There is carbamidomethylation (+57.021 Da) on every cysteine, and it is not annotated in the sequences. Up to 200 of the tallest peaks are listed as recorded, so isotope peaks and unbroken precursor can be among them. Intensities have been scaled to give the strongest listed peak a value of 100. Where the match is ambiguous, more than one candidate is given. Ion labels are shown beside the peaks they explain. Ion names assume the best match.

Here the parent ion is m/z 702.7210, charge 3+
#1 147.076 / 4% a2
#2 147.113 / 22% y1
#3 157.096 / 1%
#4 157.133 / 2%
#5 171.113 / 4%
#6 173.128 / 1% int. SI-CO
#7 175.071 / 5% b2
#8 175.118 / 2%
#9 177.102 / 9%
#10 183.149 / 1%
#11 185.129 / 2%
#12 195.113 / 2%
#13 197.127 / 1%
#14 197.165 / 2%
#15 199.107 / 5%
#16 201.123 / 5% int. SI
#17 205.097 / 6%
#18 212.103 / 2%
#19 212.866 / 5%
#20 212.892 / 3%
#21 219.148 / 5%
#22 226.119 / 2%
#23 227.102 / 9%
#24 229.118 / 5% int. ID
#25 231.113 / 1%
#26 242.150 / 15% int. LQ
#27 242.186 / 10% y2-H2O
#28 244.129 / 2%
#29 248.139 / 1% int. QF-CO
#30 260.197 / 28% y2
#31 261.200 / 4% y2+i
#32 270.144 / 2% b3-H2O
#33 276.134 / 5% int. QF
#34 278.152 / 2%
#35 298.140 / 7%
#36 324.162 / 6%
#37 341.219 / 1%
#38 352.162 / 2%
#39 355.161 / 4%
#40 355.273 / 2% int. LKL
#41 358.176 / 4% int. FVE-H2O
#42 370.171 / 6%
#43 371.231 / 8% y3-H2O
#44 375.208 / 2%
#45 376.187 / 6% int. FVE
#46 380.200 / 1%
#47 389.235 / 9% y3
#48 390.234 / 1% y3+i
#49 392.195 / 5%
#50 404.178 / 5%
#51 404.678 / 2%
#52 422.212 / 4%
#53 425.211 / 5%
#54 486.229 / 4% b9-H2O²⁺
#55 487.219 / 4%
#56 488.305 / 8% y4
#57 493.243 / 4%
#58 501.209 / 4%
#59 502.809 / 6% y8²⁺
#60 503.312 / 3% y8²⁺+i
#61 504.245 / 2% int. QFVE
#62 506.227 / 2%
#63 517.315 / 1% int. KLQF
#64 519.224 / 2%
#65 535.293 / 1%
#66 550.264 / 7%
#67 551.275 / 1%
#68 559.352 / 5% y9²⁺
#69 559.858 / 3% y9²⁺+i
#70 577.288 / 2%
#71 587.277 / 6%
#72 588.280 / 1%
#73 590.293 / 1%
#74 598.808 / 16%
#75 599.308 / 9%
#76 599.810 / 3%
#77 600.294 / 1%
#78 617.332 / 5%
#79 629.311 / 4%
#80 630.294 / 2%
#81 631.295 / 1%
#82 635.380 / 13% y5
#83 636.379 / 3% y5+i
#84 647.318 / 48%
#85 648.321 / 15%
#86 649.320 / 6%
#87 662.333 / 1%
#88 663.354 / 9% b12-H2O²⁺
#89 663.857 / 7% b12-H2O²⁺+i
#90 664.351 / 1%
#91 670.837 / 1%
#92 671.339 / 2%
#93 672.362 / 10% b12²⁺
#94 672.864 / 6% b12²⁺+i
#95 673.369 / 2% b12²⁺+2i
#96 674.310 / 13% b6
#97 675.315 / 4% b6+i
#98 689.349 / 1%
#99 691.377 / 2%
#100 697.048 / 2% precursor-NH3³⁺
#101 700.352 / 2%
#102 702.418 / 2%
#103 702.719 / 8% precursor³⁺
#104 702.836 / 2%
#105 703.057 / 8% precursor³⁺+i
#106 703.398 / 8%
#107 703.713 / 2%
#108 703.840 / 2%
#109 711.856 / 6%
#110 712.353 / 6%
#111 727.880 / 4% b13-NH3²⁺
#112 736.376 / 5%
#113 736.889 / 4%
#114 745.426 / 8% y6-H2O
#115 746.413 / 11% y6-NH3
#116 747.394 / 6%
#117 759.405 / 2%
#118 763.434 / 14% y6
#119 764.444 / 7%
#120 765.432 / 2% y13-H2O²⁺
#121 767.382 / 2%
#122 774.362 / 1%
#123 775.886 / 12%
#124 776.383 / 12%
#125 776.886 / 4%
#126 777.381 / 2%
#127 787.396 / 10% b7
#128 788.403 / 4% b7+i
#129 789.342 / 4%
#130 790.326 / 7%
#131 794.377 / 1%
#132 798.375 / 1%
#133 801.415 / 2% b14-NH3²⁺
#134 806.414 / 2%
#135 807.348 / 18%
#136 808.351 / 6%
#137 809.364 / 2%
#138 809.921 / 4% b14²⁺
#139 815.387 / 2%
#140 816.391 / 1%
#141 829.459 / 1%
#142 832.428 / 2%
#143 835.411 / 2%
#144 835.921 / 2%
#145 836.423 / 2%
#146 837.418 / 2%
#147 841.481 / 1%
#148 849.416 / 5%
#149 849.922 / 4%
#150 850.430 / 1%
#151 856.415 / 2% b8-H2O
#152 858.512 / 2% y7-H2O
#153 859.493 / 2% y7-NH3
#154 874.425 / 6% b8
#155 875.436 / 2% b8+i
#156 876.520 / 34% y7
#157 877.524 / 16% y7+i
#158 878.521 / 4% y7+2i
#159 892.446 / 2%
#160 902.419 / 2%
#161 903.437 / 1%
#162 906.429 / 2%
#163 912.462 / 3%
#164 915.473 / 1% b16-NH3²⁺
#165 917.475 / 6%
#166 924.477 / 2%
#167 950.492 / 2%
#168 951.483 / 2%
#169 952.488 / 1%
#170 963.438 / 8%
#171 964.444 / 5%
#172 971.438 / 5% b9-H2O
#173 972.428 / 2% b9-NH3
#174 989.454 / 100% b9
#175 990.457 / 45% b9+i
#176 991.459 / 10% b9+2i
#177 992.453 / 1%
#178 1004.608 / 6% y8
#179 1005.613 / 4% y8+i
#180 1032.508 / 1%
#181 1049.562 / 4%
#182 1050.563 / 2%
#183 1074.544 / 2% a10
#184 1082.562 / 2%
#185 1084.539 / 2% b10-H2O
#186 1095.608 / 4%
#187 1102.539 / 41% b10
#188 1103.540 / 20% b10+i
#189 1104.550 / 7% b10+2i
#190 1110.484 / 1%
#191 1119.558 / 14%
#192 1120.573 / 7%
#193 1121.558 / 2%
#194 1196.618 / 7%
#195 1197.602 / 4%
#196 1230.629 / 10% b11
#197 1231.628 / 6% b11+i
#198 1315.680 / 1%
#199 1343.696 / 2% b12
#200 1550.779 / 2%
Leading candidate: SSIDRDISDLKLQFVELK (very strong)
Theoretical neutral mass: 2105.1368 Da
Protein: MIB/HERC2 domain-containing protein (DPMN_077952, A0A9D3YQA5)
Location: 40-57
Protein's organism: Dreissena polymorpha
Measured neutral mass: 2105.141 Da

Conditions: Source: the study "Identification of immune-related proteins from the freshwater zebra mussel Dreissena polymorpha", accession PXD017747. Taxonomy: Dreissena polymorpha. Peptides were produced with trypsin as the protease. The spectra were recorded on Q Exactive HF.